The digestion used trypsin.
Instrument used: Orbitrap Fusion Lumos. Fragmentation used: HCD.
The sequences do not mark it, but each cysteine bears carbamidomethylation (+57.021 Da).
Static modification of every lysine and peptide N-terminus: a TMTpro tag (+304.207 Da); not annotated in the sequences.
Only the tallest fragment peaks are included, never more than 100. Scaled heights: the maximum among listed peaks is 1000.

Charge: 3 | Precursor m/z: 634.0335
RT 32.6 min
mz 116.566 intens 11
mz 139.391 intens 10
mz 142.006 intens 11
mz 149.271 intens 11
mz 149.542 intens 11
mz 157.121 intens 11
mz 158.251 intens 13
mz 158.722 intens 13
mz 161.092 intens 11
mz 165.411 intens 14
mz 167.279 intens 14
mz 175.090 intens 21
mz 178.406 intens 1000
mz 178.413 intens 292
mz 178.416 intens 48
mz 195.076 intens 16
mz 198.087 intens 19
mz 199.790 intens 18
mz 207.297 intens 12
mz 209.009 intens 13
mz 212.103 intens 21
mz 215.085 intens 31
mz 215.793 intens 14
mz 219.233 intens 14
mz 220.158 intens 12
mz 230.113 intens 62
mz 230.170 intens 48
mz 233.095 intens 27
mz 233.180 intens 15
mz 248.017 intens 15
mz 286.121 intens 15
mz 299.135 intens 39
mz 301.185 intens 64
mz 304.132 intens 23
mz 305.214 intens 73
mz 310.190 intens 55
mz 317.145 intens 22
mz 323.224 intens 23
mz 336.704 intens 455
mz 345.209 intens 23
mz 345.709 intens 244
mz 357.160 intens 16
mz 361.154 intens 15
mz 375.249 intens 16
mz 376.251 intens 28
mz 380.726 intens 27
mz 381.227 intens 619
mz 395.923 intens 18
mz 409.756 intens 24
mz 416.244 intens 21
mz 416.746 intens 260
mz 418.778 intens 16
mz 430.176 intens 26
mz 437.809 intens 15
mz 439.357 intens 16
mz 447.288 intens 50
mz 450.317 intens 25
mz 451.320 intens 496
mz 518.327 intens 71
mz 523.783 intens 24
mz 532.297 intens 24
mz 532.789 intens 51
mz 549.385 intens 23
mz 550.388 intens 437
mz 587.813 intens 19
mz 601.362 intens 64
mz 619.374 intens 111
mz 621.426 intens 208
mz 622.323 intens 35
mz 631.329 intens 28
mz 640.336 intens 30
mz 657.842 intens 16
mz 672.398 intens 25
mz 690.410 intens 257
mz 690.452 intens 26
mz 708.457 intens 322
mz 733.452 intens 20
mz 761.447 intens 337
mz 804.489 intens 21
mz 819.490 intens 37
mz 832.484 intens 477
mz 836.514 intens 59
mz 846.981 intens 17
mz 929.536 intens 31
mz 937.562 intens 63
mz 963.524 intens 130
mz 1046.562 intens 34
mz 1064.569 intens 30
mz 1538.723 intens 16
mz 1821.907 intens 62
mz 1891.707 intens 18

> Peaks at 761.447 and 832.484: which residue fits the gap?
Subtraction gives 71.037, which matches the residue mass of alanine (A) (71.037).

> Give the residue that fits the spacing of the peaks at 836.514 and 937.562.
Gap 101.048: threonine (T), residue mass 101.048.

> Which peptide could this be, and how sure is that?
* AAATAAAMTQSAVK [99%]

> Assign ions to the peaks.
451.32 = y1, 550.39 = y2, 621.43 = y3, 708.46 = y4, 836.51 = y5, 937.56 = y6, 376.25 = b1, 447.29 = b2, 518.33 = b3, 619.37 = b4, 690.41 = b5, 761.45 = b6, 832.48 = b7, 963.52 = b8, 1064.57 = b9, 690.45 = y4-H2O, 819.49 = y5-NH3, 409.76 = y5-H2O++, 601.36 = b4-H2O, 672.40 = b5-H2O, 1046.56 = b9-H2O, 733.45 = a6, 804.49 = a7, 212.10 = int. TQ-H2O, 215.09 = int. MT-H2O, 230.11 = int. TQ, 233.10 = int. MT, 286.12 = int. AMT-H2O, 299.14 = int. TQS-H2O, 304.13 = int. AMT, 317.15 = int. TQS, 361.15 = int. MTQ, 305.21 = cleaved tag

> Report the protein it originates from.
Muscleblind-like protein 1 (MBNL1, Q9NR56), residues 262 to 275.